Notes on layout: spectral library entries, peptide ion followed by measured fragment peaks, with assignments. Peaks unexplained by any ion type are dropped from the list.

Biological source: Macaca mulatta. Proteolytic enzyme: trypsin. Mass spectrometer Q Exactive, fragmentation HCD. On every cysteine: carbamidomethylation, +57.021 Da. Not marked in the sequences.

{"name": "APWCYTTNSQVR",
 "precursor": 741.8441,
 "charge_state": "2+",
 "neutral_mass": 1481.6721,
 "data": {"136.076": [5, "immonium Y"], "141.102": [57, "a2"], "159.092": [94, "immonium W"], "169.097": [56, "b2"], "175.119": [23, "y1"], "256.145": [34, "internal PW-CO"], "274.187": [5, "y2"], "284.139": [42, "internal PW"], "319.123": [5, "internal WC-CO"], "337.167": [5, "b3-H2O"], "347.116": [17, "internal WC"], "355.176": [26, "b3"], "444.170": [25, "internal PWC"], "487.209": [5, "a4"], "489.273": [17, "y4"], "515.209": [15, "b4"], "603.320": [16, "y5"], "649.285": [5, "y10-NH3²⁺"], "657.800": [5, "y10²⁺"], "678.264": [4, "b5"], "704.369": [36, "y6"], "706.324": [54, "y11²⁺"], "733.323": [6, "parent-NH3²⁺"], "805.415": [72, "y7"], "968.478": [100, "y8"], "1128.507": [84, "y9"], "1314.588": [48, "y10"]}}
Confidence: confident, 99%